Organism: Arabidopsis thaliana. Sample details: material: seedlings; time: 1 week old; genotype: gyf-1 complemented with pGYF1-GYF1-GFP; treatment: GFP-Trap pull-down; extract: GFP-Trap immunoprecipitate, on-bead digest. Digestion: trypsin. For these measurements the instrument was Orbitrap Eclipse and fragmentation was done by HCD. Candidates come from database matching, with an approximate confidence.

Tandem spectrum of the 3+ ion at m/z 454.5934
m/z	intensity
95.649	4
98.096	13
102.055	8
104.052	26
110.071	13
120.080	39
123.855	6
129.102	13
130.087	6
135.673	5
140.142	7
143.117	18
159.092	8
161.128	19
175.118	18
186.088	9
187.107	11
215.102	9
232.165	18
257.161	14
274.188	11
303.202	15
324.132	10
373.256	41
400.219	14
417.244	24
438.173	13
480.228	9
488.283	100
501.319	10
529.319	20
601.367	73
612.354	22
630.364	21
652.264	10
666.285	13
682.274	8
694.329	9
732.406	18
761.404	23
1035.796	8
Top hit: KLMGVTMLDVVR (prob. 99%)
Mods: none; Formula: C59H108N16O16S2; Error: +1.0 ppm; Explained intensity: 57%; Order not fixed by the main ion series: K1-V5
Annotation: 488.283 y4+; 601.367 y5+; 373.256 y3+; 104.052 immonium M; 761.404 b7+; 612.354 b6-H2O+; 630.364 b6+; 529.319 b5+; 175.118 y1+; 732.406 y6+; 257.161 y2-NH3+; 274.188 y2+; 187.107 internal DV-CO; 501.319 a5+; 215.102 internal DV